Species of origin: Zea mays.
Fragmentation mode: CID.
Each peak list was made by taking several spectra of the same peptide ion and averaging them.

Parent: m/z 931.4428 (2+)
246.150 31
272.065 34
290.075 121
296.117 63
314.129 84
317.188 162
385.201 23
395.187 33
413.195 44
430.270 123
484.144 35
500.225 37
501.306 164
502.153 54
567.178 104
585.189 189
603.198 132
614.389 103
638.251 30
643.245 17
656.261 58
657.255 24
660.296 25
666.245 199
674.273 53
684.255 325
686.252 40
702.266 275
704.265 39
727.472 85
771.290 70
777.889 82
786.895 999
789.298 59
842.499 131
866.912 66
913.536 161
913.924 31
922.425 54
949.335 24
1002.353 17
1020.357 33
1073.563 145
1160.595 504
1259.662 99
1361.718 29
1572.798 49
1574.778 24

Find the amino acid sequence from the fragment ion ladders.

Precursor m/z 931.4428, charge 2+, neutral mass 1860.871 Da.

The y ions, taken from the C-terminus, build up from water plus a proton (19.018):
y2 246.150: +227.132 = possibly A + R, or L/I + N, or Q + V
y3 317.188: +71.038 = A
y4 430.270: +113.082 = L/I
y5 501.306: +71.036 = A
y6 614.389: +113.083 = L/I
y7 727.472: +113.083 = L/I
y8 842.499: +115.027 = D
y9 913.536: +71.037 = A
y? 1073.563: +160.027 = possibly C + G
y? 1160.595: +87.032 = S
y? 1259.662: +99.067 = V
y? 1572.798: +313.136 = residues left unassigned
How far from the last y ion to MH+? 289.08 = possibly C + W

From a start of one proton (1.007), the b ions read from the N-terminal end:
b? 290.075: +289.068 = residues left unassigned
b? 502.153: +212.078 = possibly D + P
b? 603.198: +101.045 = T
b? 702.266: +99.068 = V
b? 789.298: +87.032 = S
b? 949.335: +160.037 = possibly C + G
b? 1020.357: +71.022 = A

Sequence with mass gaps: (289.068 Da)(212.078 Da)TVS(160.037 Da)ADLLALA(227.132 Da). I and L are not distinguished.

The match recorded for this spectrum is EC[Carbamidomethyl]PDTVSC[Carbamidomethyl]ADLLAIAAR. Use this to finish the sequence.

Gap 289.068 -> EC[Carbamidomethyl] (289.073)
Gap 212.078 -> PD (212.080)
Gap 160.037 -> C[Carbamidomethyl] (160.031)
Gap 227.132 -> AR (227.138)
Calculated mass 1860.871 Da; observed 1860.871 Da.

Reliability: 0.99
Fragment ions:
- 246.150: y2
- 272.065: b2-H2O
- 290.075: b2
- 296.117: int PDT-H2O
- 314.129: int PDT
- 317.188: y3
- 413.195: int PDTV
- 430.270: y4
- 484.144: b4-H2O
- 500.225: int PDTVS
- 501.306: y5
- 502.153: b4
- 585.189: b5-H2O
- 603.198: b5
- 614.389: y6
- 674.273: a6
- 684.255: b6-H2O
- 702.266: b6
- 727.472: y7
- 771.290: b7-H2O
- 777.889: y15-H2O^2
- 786.895: y15^2
- 789.298: b7
- 842.499: y8
- 866.912: y16^2
- 913.536: y9
- 922.425: parent-H2O^2
- 949.335: b8
- 1002.353: b9-H2O
- 1020.357: b9
- 1073.563: y10
- 1160.595: y11
- 1259.662: y12
- 1572.798: y15